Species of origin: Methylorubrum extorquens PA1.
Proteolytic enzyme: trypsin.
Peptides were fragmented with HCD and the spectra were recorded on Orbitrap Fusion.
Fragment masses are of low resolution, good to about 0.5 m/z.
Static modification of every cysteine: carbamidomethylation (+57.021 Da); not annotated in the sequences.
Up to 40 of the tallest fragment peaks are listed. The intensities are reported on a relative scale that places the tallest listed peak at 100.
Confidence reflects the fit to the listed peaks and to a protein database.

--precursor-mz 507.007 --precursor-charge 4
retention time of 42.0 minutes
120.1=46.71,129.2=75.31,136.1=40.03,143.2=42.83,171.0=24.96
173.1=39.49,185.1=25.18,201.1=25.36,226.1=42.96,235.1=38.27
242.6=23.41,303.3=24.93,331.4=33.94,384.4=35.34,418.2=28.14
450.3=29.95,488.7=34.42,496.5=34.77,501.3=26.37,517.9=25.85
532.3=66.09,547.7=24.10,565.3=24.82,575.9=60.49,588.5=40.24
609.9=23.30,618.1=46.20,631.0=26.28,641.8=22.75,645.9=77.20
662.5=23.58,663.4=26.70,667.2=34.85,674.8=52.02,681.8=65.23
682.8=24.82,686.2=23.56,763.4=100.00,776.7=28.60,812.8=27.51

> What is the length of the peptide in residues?
Residue count: 18.

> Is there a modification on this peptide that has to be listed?
The answer is no.

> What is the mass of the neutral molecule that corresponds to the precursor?
Mass (neutral) 2023.999 Da, computed as (m/z − 1.00728) × 4.

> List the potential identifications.
ASNEVYADLSAKNPDFKR (prob. 0.99)

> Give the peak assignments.
120.1 = imm(F) | 136.1 = imm(Y) | 303.3 = y2 | 450.3 = y3 | 501.3 = b5 | 532.3 = y9(2+) | 565.3 = y4 | 588.5 = y10(2+) | 645.9 = y11(2+) | 662.5 = y5 | 681.8 = y12(2+) | 763.4 = y13(2+) | 812.8 = y14(2+)